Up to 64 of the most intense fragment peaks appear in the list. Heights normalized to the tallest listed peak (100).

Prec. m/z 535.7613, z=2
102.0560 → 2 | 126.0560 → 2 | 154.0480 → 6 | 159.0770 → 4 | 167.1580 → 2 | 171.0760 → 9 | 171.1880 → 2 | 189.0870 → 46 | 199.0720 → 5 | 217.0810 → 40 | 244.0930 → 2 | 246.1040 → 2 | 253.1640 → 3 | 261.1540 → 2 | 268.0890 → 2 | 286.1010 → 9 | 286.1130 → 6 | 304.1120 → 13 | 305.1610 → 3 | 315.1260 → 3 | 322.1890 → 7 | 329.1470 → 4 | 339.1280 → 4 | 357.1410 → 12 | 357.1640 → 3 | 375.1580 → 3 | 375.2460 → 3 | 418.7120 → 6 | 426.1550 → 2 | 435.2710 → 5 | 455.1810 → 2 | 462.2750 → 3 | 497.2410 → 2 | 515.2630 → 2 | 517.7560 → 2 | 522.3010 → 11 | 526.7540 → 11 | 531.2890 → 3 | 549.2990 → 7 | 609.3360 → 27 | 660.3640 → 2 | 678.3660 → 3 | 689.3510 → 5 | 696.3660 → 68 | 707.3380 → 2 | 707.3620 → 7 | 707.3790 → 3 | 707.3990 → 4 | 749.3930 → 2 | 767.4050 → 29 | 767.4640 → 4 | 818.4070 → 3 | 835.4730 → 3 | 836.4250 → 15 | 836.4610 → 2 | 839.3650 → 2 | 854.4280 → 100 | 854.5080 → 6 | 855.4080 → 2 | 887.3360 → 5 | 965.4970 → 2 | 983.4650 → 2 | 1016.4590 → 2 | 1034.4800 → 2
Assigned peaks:
* 102.0560 = immonium E
* 159.0770 = internal SA
* 189.0870 = a2
* 199.0720 = b2-18
* 217.0810 = b2
* 246.1040 = internal SAS
* 286.1010 = b3-18
* 304.1120 = b3
* 322.1890 = y2
* 357.1410 = b4-18
* 375.1580 = b4
* 418.7120 = y8-18^2
* 435.2710 = y3
* 522.3010 = y4
* 526.7540 = precursor-18^2
* 609.3360 = y5
* 678.3660 = y6-18
* 696.3660 = y6
* 749.3930 = y7-18
* 767.4050 = y7
* 836.4250 = y8-18
* 854.4280 = y8
* 983.4650 = y9
Candidate: SESASSSIRF
Estimated confidence: near certain
Mass error: +3.8 ppm; Matched intensity: 76%; Organism: Homo sapiens; Measured neutral mass: 1069.508 Da

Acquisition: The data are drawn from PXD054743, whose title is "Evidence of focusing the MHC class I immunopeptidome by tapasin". In terms of species, the sample is from Homo sapiens. The peptides under study were measured in the absence of a protease digestion step. Measurements were performed with TripleTOF 5600 as the instrument.